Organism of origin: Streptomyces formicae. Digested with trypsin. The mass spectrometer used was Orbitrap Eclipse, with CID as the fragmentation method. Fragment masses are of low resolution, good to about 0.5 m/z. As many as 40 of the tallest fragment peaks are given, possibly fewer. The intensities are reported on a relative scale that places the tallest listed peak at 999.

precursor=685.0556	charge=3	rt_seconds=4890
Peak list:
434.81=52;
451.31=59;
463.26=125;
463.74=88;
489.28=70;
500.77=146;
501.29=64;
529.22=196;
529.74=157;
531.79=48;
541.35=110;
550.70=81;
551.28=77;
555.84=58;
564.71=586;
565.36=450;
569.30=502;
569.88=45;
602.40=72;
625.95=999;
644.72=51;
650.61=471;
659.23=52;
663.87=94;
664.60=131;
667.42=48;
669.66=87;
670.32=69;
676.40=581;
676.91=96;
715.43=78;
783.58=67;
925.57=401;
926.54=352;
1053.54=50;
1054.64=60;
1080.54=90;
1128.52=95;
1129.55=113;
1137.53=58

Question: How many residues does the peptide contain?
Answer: Length: 16 residues.

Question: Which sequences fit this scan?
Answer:
1. [TMTpro]-VHWSADGAPLLLVQSR (99%)

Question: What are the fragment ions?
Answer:
564.71: b8^2
925.57: y8
529.22: b7^2
500.77: b6^2
463.26: y8^2
541.35: b2
1128.52: b8
663.87: y13^2
669.66: b10^2
550.70: y15^3
715.43: y6
602.40: y5
489.28: y4
555.84: b8-H2O^2
1053.54: y10